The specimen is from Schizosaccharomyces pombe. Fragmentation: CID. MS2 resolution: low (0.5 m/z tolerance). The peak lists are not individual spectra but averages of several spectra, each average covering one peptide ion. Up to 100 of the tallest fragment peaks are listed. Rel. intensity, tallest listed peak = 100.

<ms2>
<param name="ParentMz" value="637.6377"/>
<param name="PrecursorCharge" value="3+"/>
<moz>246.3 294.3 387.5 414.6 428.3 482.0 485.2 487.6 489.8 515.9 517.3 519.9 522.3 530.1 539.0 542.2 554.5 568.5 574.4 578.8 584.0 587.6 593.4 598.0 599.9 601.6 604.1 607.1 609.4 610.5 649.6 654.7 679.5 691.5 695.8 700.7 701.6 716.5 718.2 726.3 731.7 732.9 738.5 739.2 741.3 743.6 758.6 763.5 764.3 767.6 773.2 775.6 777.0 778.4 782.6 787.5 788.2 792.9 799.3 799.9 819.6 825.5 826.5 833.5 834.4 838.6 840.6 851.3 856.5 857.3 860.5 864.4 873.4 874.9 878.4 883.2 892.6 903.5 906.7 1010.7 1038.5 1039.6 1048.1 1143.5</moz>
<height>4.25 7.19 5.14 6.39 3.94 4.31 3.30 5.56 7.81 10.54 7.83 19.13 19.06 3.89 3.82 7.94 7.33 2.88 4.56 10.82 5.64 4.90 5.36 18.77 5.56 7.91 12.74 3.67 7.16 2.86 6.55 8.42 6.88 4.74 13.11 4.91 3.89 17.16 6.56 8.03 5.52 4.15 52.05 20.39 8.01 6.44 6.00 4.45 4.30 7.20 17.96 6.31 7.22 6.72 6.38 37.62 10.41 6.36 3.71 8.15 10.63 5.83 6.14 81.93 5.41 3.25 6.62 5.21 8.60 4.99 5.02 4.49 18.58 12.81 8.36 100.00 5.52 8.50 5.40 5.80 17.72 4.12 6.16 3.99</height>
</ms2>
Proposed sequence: M(+15.99)ENVNIGVC(+57.02)DFEQLVK
ID confidence: strong
Matched intensity: 34% | Bonds covered: 7 of 15 | Taxon: Schizosaccharomyces pombe | Order not shown by the fragments: M1-N5, G7-V8, F11-L14
Labelled peaks:
883.2  b15²⁺
833.5  b14²⁺
519.9  y8²⁺
598.0  y10²⁺
873.4  b8
1038.5  y8
604.1  b5
654.7  y11²⁺
878.4  y7
763.5  y6
246.3  y2
1039.6  y8 M+1